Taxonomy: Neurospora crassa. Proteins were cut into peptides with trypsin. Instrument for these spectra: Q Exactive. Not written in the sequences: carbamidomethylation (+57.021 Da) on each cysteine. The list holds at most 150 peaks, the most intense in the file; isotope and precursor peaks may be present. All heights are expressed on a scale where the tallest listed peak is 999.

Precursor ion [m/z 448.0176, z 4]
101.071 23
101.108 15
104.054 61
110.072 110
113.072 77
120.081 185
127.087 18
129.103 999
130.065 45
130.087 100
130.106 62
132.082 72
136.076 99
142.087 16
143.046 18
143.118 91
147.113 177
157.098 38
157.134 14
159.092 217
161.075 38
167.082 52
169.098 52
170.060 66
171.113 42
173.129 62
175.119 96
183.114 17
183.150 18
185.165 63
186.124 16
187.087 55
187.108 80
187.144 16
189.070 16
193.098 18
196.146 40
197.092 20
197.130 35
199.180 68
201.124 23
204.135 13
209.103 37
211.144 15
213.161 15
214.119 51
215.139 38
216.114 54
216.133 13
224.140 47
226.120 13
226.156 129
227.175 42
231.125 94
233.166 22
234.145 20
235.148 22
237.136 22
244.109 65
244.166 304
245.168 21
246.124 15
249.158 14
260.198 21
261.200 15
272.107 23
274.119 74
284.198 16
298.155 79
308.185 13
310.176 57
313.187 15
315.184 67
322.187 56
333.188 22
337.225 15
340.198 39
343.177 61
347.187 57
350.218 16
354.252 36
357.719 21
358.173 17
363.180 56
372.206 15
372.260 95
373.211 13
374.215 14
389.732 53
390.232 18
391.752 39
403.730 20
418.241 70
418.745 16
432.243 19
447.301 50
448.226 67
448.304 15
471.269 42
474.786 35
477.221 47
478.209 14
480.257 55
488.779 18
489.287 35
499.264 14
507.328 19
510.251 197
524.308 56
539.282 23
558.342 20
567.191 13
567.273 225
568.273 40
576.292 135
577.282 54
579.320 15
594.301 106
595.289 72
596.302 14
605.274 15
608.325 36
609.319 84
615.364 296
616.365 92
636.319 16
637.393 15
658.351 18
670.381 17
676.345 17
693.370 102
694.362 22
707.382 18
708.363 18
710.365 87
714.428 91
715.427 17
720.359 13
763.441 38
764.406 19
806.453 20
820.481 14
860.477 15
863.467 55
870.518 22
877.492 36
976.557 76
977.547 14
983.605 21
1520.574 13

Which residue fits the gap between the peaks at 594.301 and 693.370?
The gap is 99.069, which matches valine (V), residue mass 99.068.

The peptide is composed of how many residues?
Length: 16 residues.

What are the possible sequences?
VNDKHVILGVVGWKPK
Chance of being right: 0.99

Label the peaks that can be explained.
immonium K = 101.108 | immonium H = 110.072 | y1-H2O = 129.103 | y1-NH3 = 130.087 | y1-H2O 13C = 130.106 | y1 = 147.113 | immonium W = 159.092 | a2 = 186.124 | b2-NH3 = 197.092 | b2 = 214.119 | y2-H2O = 226.156 | y2 = 244.166 | y2 13C = 245.168 | internal ILG = 284.198 | y5 2+ = 308.185 | internal GVVG = 313.187 | internal VGW = 343.177 | b6 2+ = 347.187 | internal HVI = 350.218 | y3-H2O = 354.252 | y6 2+ = 357.719 | internal NDK = 358.173 | internal GWK = 372.206 | y3 = 372.260 | b7 2+ = 403.730 | internal VGWK = 471.269 | internal DKHV = 480.257 | b9 2+ = 488.779 | y4 = 558.342 | b5-H2O = 576.292 | b5 = 594.301 | y5 = 615.364 | y5 13C = 616.365 | b6-NH3 = 676.345 | b6 = 693.370 | y6 = 714.428 | y6 13C = 715.427 | b7 = 806.453 | y8 = 870.518 | b9 = 976.557 | y9 = 983.605

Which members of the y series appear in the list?
y1, y2, y3, y4, y5, y6, y8 and y9.

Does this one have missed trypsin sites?
n = 1; after K4.

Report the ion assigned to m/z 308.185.
m/z 308.185 = y5 2+; the last 5 residues (GWKPK), charge 2+.

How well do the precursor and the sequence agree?
That is an error of +0.2 ppm, since the calculated m/z is 448.0175.